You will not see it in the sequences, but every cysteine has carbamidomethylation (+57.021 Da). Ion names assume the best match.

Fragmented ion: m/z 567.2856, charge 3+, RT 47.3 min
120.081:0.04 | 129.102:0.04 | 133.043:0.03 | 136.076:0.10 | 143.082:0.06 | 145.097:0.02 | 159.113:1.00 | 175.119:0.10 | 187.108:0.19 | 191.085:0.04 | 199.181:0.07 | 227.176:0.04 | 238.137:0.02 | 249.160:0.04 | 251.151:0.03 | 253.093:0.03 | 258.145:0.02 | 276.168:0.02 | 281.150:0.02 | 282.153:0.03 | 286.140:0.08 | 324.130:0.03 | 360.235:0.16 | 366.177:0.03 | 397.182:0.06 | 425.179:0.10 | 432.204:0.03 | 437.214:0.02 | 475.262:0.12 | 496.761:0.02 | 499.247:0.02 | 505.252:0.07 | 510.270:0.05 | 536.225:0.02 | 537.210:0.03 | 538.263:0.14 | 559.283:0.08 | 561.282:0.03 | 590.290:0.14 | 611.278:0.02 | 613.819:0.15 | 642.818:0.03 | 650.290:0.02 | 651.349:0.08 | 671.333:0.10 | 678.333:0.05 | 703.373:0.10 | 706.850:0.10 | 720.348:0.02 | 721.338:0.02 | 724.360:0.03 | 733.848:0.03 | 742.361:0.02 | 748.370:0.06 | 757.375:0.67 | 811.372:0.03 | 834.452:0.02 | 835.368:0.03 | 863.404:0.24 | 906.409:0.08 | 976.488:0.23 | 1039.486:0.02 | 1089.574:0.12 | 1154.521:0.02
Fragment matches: 175.119 is y1, 360.235 is y3, 475.262 is y4, 238.137 is y4²⁺, 590.290 is y5, 703.373 is y6, 863.404 is y7, 432.204 is y7²⁺, 976.488 is y8, 1089.574 is y9, 613.819 is y10²⁺, 671.333 is y11²⁺, 706.850 is y12²⁺, 757.375 is y13²⁺, 505.252 is y13³⁺, 187.108 is b2, 611.278 is b6, 724.360 is b7, 499.247 is b9²⁺, 748.370 is y13-H2O²⁺, 159.113 is a2, 561.282 is precursor-H2O³⁺, 199.181 is int. LI-CO, 227.176 is int. LI, 251.151 is int. HL, 253.093 is int. DH, 324.130 is int. ADH, 366.177 is int. DHL, 425.179 is int. TADH, 437.214 is int. ADHL, 133.043 is immonium C(cam)
Possible identities: {"SVTADHLICLDDGKR": "confident"}
Mods: only the fixed ones
Chemical formula: C70H118N22O25S
Calculated mass: 1698.8359 Da
Share of listed intensity explained: 74%
Cleavages seen: 12 of 14
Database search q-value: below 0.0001
Protein: MucR family transcriptional regulator (EHO51_17345, A0A3G8MA11)
Position in protein: 70-84
Precursor neutral mass: 1698.835 Da

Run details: Taxonomy: Methylocystis hydrogenophila. The sample: strain: SC2; material: cells. The digest was prepared with trypsin. The instrument used was Q Exactive.